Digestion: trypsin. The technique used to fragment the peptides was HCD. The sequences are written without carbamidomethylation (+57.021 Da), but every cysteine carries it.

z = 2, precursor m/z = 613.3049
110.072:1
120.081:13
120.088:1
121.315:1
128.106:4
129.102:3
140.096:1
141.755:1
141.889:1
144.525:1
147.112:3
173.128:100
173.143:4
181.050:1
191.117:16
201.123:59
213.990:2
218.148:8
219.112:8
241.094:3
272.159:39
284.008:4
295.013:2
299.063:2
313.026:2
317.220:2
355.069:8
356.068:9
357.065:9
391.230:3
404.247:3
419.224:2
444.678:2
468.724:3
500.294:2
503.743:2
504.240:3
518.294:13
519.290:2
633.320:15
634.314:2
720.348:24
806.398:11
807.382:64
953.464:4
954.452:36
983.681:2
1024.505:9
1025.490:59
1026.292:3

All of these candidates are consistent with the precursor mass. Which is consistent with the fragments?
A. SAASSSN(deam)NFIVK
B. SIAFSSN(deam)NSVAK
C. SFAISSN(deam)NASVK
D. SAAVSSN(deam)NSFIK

SIAFSSN(deam)NSVAK (B). Matched fragment ions of the b and y series: 1 for A, 13 for B, 7 for C and 1 for D.

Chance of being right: 95%
Marked peaks: 120.081 imm F, 129.102 y1-H2O, 147.112 y1, 173.128 a2, 191.117 AF-CO internal, 201.123 b2, 218.148 y2, 219.112 AF internal, 272.159 b3, 317.220 y3, 391.230 a4, 404.247 y4, 419.224 b4, 468.724 y9-H2O^2, 504.240 y10-H2O^2, 518.294 y5, 633.320 y6, 720.348 y7, 807.382 y8, 954.452 y9, 1025.490 y10